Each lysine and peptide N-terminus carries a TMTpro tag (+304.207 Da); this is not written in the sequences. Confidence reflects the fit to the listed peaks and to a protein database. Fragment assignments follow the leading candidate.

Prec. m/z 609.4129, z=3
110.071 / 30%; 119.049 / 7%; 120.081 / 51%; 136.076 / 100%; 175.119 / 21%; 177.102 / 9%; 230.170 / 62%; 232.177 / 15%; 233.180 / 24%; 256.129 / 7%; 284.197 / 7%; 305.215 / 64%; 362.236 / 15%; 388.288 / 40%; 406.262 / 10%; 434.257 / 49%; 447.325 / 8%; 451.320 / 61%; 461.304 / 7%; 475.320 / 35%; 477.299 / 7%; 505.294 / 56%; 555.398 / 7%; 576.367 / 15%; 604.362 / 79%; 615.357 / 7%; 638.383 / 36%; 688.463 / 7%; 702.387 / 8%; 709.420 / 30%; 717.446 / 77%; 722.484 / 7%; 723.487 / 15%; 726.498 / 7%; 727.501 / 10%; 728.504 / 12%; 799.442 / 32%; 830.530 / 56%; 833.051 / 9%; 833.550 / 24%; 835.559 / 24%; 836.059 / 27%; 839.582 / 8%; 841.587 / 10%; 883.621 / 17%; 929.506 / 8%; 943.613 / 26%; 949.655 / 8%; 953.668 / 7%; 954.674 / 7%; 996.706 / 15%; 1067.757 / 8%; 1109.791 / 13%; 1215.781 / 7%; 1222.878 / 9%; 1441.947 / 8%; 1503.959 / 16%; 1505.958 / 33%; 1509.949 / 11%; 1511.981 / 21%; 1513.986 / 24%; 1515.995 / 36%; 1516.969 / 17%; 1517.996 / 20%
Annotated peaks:
mz,ion
284.197,int AVL
305.215,tag ion
406.262,a1
434.257,b1
451.320,y1
477.299,a2
505.294,b2
555.398,y4²⁺
576.367,a3
604.362,b3
688.463,b7²⁺
717.446,b4
830.530,b5
883.621,y2
943.613,b6
996.706,y3
1109.791,y4
1222.878,y5
Ranked matches:
#1 EAVLLLKK - 99%
Mods: only the fixed ones
Share of listed intensity explained: 38%
Backbone bonds with an ion: 7 of 7
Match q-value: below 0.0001
Species: Homo sapiens
Neutral mass: 1825.217 Da
Residues whose order the peaks leave open: none

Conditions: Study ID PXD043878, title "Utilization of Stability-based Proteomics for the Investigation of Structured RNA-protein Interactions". The sample material stems from Homo sapiens. Recorded for this sample: strain: LNCaP; material: nuclear lysate. The enzyme used for digestion was trypsin. Note that the data were acquired on Orbitrap Exploris 480 with HCD fragmentation.